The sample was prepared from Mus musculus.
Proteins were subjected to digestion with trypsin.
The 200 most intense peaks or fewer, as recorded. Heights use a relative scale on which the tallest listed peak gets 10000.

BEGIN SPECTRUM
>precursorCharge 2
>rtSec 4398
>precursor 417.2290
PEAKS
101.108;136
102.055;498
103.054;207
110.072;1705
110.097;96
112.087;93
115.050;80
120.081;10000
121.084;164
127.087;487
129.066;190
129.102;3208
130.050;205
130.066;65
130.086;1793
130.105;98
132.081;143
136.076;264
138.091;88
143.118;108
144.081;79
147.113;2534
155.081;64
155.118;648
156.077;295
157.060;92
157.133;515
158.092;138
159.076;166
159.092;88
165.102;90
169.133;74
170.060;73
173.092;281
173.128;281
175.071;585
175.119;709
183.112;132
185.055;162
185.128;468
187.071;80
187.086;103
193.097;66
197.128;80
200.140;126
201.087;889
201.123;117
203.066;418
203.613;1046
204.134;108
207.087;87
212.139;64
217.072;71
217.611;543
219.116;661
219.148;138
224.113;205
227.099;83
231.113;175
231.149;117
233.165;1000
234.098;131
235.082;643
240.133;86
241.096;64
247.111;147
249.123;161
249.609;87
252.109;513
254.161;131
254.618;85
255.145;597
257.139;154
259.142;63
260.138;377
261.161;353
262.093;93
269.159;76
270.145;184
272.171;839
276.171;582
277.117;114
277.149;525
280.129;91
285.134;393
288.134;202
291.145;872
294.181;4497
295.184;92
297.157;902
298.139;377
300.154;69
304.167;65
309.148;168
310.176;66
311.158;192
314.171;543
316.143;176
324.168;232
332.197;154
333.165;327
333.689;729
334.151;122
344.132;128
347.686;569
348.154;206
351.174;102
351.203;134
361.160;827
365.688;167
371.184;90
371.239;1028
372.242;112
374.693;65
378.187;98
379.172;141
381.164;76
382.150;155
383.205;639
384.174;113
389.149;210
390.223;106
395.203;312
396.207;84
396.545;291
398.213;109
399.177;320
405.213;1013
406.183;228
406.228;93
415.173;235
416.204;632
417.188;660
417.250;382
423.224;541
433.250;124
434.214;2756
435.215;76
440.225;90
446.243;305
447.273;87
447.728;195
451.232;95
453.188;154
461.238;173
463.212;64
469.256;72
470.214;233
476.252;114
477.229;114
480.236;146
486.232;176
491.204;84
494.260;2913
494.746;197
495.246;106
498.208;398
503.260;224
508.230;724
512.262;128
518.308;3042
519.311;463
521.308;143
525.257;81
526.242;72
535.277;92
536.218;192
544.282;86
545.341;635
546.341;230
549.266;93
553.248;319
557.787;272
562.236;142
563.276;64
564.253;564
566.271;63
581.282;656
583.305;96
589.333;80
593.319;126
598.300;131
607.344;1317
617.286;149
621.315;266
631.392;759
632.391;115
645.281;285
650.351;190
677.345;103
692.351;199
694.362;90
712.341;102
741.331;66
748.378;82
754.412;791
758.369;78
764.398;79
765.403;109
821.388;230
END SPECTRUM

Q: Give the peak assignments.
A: 175.119: y1 +R; 272.171: y2 +P; 371.239: y3 +V; 518.308: y4 +F; 631.392: y5 +L; 203.066: b2 +DS; 158.092: y1-NH3; 254.161: y2-H2O; 255.145: y2-NH3; 351.203: y6-NH3 2+; 185.055: b2-H2O; 298.139: b3-H2O; 175.071: a2; 112.087: immonium R-NH3; 120.081: immonium F; 121.084: immonium F 13C; 372.242: y3 13C; 519.311: y4 13C; 632.391: y5 13C

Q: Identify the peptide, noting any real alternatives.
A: DSLFVPR
Probability: 95%
Likely co-fragmented peptide: M[+15.9949]VNHFIAEFK/3 at m/z 417.88, with 147.113: y1; 247.111: b2; 294.181: y2; 423.224: y3; 494.260: y4; 607.344: y5; 645.281: b5; 754.412: y6; 758.369: b6